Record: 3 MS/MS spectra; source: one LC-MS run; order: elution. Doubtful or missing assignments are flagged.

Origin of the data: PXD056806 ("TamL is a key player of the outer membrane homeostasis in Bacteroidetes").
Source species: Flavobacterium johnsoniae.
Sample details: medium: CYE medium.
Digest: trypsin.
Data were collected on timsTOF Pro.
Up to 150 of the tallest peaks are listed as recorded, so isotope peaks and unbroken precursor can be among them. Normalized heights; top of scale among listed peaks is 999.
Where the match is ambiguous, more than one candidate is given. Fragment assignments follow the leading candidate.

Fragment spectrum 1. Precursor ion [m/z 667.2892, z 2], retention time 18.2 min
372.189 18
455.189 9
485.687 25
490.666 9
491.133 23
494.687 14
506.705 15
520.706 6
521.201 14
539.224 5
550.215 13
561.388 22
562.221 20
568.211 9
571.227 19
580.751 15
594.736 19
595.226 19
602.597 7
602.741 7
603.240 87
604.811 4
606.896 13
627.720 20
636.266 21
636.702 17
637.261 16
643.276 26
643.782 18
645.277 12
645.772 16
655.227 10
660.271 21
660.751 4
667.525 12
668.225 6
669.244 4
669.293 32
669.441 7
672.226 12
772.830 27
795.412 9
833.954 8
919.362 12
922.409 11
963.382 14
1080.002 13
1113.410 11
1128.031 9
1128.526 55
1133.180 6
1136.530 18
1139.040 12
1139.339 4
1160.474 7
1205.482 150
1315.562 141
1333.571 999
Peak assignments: b5 637.261; b9-17 1113.410; prec 1333.571
Possible peptides: {"C(+57.02)AEYLESNYGK": 0.50}
Precursor neutral mass: 1332.564 Da

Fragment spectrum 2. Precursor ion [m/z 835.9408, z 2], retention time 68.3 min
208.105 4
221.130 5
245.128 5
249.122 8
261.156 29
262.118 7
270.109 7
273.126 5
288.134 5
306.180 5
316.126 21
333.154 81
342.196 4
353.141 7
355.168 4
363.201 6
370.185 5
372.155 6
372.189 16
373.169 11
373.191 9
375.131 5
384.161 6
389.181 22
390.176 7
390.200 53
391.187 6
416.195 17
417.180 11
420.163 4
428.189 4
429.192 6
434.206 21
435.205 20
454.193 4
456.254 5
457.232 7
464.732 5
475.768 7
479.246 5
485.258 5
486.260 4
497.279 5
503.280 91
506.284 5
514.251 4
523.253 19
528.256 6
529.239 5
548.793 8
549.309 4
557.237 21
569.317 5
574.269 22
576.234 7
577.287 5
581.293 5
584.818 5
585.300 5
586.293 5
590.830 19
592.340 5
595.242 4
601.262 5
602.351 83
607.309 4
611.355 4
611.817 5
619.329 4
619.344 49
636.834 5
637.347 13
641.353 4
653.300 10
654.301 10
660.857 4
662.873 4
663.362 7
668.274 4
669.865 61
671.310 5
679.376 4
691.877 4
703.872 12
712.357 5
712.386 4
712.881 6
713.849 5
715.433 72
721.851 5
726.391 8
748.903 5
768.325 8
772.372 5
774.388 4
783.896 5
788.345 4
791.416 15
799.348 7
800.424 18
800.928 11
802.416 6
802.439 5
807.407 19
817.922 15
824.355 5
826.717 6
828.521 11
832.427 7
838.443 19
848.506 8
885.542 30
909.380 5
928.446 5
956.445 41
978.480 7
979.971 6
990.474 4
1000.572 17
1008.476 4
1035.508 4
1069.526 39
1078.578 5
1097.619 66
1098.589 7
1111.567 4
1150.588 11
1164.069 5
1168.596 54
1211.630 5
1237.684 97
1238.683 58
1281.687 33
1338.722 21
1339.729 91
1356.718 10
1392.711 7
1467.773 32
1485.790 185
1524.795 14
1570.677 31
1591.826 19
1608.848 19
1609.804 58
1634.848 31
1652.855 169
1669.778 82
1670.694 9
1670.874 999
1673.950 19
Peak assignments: y3 261.156; y4 390.200; y5 503.280; b11 1168.596; b11^2+ 584.818; b12 1281.687; b12^2+ 641.353; b14 1467.773; b15 1524.795; y4-17 373.169; b3-17 372.189; b11-18 1150.588; b13-18 1392.711; b3-17 M+1 373.191
Possible peptides: {"IM(+15.99)KESGAHAVKLEGGK": 0.35, "ANFEVLAKWWAAHK": 0.05}
Precursor neutral mass: 1669.867 Da

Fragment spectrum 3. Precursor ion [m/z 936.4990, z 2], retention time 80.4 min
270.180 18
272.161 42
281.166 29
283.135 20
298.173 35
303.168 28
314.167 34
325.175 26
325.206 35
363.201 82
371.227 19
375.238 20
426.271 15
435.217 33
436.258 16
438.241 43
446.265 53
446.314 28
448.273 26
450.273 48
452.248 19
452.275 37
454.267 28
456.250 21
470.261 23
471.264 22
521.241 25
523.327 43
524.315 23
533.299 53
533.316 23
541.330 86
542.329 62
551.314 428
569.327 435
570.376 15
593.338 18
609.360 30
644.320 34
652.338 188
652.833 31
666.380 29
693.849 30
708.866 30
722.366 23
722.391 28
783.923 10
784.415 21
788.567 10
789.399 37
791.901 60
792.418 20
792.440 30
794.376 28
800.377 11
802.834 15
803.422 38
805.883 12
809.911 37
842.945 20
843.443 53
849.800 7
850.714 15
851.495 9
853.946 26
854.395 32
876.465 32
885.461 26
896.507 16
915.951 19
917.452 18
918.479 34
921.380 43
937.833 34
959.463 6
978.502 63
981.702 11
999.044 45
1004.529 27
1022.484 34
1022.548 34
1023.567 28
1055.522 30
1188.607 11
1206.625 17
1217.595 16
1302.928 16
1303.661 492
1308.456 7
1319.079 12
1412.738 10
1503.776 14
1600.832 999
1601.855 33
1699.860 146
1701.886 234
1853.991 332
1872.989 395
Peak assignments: no ion series assigned
Possible peptides: none found
Precursor neutral mass: 1870.983 Da